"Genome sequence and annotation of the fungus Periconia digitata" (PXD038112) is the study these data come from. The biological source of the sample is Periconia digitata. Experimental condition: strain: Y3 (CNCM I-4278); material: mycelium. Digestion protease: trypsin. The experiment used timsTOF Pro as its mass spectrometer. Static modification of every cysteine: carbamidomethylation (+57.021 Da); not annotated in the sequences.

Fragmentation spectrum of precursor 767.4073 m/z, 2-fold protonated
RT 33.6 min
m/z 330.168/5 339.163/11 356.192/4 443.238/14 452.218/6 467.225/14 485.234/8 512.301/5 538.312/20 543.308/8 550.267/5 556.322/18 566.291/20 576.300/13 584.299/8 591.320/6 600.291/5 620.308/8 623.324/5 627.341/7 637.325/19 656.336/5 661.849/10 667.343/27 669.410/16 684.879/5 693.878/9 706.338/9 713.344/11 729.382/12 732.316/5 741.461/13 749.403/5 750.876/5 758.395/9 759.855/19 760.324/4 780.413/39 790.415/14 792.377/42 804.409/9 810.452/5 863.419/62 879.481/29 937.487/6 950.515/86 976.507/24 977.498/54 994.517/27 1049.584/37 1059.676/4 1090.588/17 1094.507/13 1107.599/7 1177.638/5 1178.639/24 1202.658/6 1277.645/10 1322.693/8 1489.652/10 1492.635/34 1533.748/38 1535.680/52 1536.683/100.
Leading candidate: EQVQVAVLEEYVK
Chance of being right: 99%
Mods: none
Chemical formula: C69H112N16O23
Theoretical neutral mass: 1532.8086 Da
Precursor error: -5.6 ppm
Bonds covered: 5 of 12
Protein match: Altered inheritance of mitochondria protein 41 (AIM41, A0A9W4UJP0)
Position in protein: 110-122
Organism: Periconia digitata
Neutral mass: 1532.800 Da
Order not shown by the fragments: E1-V3, L8-K13
Assigned peaks:
m/z 330.168/5 [unknown] 339.163/11 [b(3)-H2O] 356.192/4 [internal QVQ] 443.238/14 [unknown] 452.218/6 [unknown] 467.225/14 [b(4)-H2O] 485.234/8 [b(4)] 512.301/5 [unknown] 538.312/20 [unknown] 543.308/8 [unknown] 550.267/5 [unknown] 556.322/18 [unknown] 566.291/20 [b(5)-H2O] 576.300/13 [unknown] 584.299/8 [b(5)] 591.320/6 [unknown] 600.291/5 [unknown] 620.308/8 [unknown] 623.324/5 [unknown] 627.341/7 [unknown] 637.325/19 [b(6)-H2O] 656.336/5 [unknown] 661.849/10 [unknown] 667.343/27 [unknown] 669.410/16 [unknown] 684.879/5 [unknown] 693.878/9 [y(12)-H2O++] 706.338/9 [unknown] 713.344/11 [unknown] 729.382/12 [unknown] 732.316/5 [unknown] 741.461/13 [unknown] 749.403/5 [unknown] 750.876/5 [unknown] 758.395/9 [precursor-H2O++] 759.855/19 [unknown] 760.324/4 [unknown] 780.413/39 [y(6)] 790.415/14 [unknown] 792.377/42 [unknown] 804.409/9 [unknown] 810.452/5 [unknown] 863.419/62 [unknown] 879.481/29 [y(7)] 937.487/6 [unknown] 950.515/86 [y(8)] 976.507/24 [unknown] 977.498/54 [unknown] 994.517/27 [unknown] 1049.584/37 [y(9)] 1059.676/4 [unknown] 1090.588/17 [unknown] 1094.507/13 [unknown] 1107.599/7 [unknown] 1177.638/5 [y(10)] 1178.639/24 [unknown] 1202.658/6 [unknown] 1277.645/10 [unknown] 1322.693/8 [unknown] 1489.652/10 [unknown] 1492.635/34 [unknown] 1533.748/38 [unknown] 1535.680/52 [unknown] 1536.683/100 [unknown].